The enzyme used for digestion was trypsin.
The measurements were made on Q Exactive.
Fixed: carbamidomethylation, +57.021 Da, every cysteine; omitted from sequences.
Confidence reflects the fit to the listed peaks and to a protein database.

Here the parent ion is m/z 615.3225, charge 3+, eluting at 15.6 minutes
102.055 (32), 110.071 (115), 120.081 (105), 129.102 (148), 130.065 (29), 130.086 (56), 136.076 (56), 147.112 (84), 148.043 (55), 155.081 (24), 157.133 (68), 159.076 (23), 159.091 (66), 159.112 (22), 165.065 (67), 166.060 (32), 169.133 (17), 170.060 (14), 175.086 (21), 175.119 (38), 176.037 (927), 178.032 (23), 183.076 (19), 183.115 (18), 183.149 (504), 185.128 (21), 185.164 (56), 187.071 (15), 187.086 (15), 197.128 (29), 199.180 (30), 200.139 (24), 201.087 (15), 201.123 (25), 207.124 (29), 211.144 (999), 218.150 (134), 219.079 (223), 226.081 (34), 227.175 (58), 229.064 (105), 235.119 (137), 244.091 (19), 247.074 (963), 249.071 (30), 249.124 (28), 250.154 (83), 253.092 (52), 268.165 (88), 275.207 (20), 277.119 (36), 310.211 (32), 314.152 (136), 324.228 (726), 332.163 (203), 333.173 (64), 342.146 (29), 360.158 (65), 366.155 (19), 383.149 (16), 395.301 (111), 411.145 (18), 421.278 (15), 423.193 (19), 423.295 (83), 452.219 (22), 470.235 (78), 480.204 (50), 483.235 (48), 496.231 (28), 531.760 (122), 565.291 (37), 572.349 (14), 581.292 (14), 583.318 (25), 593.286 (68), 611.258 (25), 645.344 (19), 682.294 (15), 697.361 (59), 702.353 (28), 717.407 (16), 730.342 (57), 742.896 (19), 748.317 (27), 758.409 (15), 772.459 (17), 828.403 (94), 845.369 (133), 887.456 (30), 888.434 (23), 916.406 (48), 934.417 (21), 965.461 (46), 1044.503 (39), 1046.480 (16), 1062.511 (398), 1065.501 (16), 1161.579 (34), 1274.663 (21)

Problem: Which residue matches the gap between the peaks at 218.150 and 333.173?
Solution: For a gap of 115.023, the match is aspartate (D), with residue mass 115.027.

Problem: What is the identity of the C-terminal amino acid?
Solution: K = lysine.

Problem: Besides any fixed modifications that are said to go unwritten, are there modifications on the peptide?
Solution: Yes, formylation on the N-terminus and oxidation on M1.

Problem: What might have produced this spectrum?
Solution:
- (fo)-M(ox)AIPLLVPHMNLHDAK: 0.90

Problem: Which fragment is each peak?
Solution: 147.11 -> y1 | 218.15 -> y2 | 333.17 -> y3 | 470.24 -> y4 | 583.32 -> y5 | 697.36 -> y6 | 828.40 -> y7 | 965.46 -> y8 | 483.24 -> y8^2 | 1062.51 -> y9 | 531.76 -> y9^2 | 1161.58 -> y10 | 581.29 -> y10^2 | 1274.66 -> y11 | 176.04 -> b1 | 247.07 -> b2 | 360.16 -> b3 | 129.10 -> y1-H2O | 130.09 -> y1-NH3 | 200.14 -> y2-H2O | 201.12 -> y2-NH3 | 1044.50 -> y9-H2O | 183.08 -> b2-CH4SO | 229.06 -> b2-H2O | 342.15 -> b3-H2O | 148.04 -> a1 | 219.08 -> a2 | 332.16 -> a3 | 157.13 -> internal-AI-CO | 159.08 -> internal-DA-CO | 169.13 -> internal-VP-CO | 183.15 -> internal-IP-CO | 185.13 -> internal-AI | 187.07 -> internal-DA | 197.13 -> internal-VP | 199.18 -> internal-LL-CO | 207.12 -> internal-PH-CO | 211.14 -> internal-IP | 227.18 -> internal-LL | 235.12 -> internal-PH | 253.09 -> internal-HD | 310.21 -> internal-LVP | 324.23 -> internal-IPL | 383.15 -> internal-HMN | 423.30 -> internal-PLLV | 480.20 -> internal-PHMN | 496.23 -> internal-HMNL | 593.29 -> internal-PHMNL | 730.34 -> internal-PHMNLH | 110.07 -> imm. H

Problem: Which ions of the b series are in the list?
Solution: b1, b2 and b3.